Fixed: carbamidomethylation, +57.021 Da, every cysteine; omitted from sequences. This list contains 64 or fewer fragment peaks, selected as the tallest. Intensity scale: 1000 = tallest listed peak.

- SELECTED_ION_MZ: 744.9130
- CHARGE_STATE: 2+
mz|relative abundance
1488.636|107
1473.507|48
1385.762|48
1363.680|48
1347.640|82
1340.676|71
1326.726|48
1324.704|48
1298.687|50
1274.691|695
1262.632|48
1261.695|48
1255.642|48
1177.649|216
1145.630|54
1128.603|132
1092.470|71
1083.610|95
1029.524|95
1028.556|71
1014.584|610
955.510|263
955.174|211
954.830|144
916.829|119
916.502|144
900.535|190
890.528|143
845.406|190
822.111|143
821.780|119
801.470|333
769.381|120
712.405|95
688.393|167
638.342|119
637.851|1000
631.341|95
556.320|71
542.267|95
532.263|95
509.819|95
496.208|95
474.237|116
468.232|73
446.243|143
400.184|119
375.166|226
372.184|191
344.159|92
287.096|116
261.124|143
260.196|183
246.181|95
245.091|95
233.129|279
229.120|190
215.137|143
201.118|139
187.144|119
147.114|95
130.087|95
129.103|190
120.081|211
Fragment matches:
129.103  y1-H2O
130.087  y1-NH3
147.114  y1
187.144  a2
215.137  b2
246.181  y2
375.166  int. PYN
474.237  int. PYNV
637.851  y11^2
688.393  y6
801.470  y7
900.535  y8
1014.584  y9
1177.649  y10
1274.691  y11
1324.704  b12-H2O
Peptide call: TLPYNVIEEIAVK
Reliability: 90%
Mods: none | Theoretical neutral mass: 1487.8235 Da | Explained intensity: 44% | Cleavages seen: 8 of 12 | Order not fixed by the main ion series: T1-L2, E8-A11

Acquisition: Source organism: Sus scrofa domesticus. Recorded for this sample: material: spermatozoa. Digestion was done with trypsin. The instrument in this experiment was TripleTOF 5600.